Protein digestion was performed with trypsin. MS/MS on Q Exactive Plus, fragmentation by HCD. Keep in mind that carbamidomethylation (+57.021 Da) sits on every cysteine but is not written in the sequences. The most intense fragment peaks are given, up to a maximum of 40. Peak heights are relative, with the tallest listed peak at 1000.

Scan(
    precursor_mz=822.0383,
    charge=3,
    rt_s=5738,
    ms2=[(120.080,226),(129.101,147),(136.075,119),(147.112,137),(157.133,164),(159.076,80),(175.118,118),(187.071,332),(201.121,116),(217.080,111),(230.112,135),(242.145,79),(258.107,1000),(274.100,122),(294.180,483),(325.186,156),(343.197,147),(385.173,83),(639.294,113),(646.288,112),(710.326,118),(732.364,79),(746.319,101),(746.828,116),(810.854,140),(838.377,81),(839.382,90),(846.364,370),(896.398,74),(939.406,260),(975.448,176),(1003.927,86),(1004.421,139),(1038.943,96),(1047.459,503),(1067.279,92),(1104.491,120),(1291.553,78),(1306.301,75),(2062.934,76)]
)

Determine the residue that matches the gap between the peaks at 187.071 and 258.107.
Gap 71.036: alanine (A), residue mass 71.037.

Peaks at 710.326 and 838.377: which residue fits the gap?
Between the peaks lies a gap of 128.051, matching glutamine (Q), for which the residue mass is 128.059.

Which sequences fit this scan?
ADALSESVAEAENAMHQATEDFK
How sure: very strong

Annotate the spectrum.
imm. F = 120.080, y1-18 = 129.101, y1 = 147.112, a2 = 159.076, b2 = 187.071, int(LS) = 201.121, int(SE) = 217.080, a3 = 230.112, b3 = 258.107, y2 = 294.180, y5 = 639.294, y11^2 = 646.288, y6 = 710.326, y13^2 = 746.319, y14^2 = 810.854, y7 = 838.377, y15^2 = 846.364, y17^2 = 939.406, y8 = 975.448, y18^2 = 1003.927, y18^2 13C = 1004.421, y19-17^2 = 1038.943, y19^2 = 1047.459, y11 = 1291.553

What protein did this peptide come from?
UVR domain-containing protein (AXG93_1040s1440, A0A176VF56), residues 537 to 559.